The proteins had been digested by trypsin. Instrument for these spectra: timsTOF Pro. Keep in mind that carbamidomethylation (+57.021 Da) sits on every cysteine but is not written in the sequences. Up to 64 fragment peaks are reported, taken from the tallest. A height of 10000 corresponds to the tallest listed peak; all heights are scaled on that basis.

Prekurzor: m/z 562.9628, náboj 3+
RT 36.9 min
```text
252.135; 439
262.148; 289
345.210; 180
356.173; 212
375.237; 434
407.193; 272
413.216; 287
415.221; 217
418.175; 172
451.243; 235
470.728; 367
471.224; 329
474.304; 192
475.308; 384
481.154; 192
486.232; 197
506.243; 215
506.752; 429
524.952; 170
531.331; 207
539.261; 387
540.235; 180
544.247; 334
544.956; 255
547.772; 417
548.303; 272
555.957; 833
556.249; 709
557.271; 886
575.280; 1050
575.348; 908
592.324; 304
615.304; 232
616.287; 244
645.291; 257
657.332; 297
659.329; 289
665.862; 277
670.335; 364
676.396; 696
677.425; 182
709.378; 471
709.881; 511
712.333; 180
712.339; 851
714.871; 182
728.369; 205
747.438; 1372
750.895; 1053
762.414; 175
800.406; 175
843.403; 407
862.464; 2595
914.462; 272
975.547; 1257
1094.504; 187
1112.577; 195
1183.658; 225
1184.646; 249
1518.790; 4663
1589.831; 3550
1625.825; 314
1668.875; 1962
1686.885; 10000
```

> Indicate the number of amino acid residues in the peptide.
16 residues long.

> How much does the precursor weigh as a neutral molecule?
1685.867 Da, obtained as 3 × (m/z − 1.00728).

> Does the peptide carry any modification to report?
No, none to report.

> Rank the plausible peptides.
1) PATSFAHLDATTVLSR - 0.99

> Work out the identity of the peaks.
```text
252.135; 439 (b3-H2O)
262.148; 289 (y2)
345.210; 180 (unassigned)
356.173; 212 (internal FAH)
375.237; 434 (y3)
407.193; 272 (internal ATSF)
413.216; 287 (b8^2)
415.221; 217 (unassigned)
418.175; 172 (unassigned)
451.243; 235 (unassigned)
470.728; 367 (b9^2)
471.224; 329 (unassigned)
474.304; 192 (y4)
475.308; 384 (unassigned)
481.154; 192 (unassigned)
486.232; 197 (b5-H2O)
506.243; 215 (b10^2)
506.752; 429 (unassigned)
524.952; 170 (unassigned)
531.331; 207 (unassigned)
539.261; 387 (unassigned)
540.235; 180 (unassigned)
544.247; 334 (unassigned)
544.956; 255 (unassigned)
547.772; 417 (b11-H2O^2)
548.303; 272 (y10-NH3^2)
555.957; 833 (unassigned)
556.249; 709 (unassigned)
557.271; 886 (b6-H2O)
575.280; 1050 (b6)
575.348; 908 (y5)
592.324; 304 (y11^2)
615.304; 232 (unassigned)
616.287; 244 (unassigned)
645.291; 257 (unassigned)
657.332; 297 (unassigned)
659.329; 289 (unassigned)
665.862; 277 (y12^2)
670.335; 364 (unassigned)
676.396; 696 (y6)
677.425; 182 (unassigned)
709.378; 471 (y13^2)
709.881; 511 (y13^2 iso1)
712.333; 180 (unassigned)
712.339; 851 (b7)
714.871; 182 (unassigned)
728.369; 205 (unassigned)
747.438; 1372 (y7)
750.895; 1053 (y14-H2O^2)
762.414; 175 (unassigned)
800.406; 175 (unassigned)
843.403; 407 (unassigned)
862.464; 2595 (y8)
914.462; 272 (unassigned)
975.547; 1257 (y9)
1094.504; 187 (unassigned)
1112.577; 195 (unassigned)
1183.658; 225 (y11)
1184.646; 249 (unassigned)
1518.790; 4663 (y14)
1589.831; 3550 (y15)
1625.825; 314 (unassigned)
1668.875; 1962 (unassigned)
1686.885; 10000 (parent)
```

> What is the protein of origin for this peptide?
ATP synthase subunit beta (atpD, Q9A2V9), residues 384 to 399.

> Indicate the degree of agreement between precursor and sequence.
A theoretical m/z of 562.9652 puts the error at -4.2 ppm.

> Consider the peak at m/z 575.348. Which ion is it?
The ion y5 gives the peak at m/z 575.348; it corresponds to the last 5 residues (TVLSR), charge 1+.

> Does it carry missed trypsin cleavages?
No missed sites.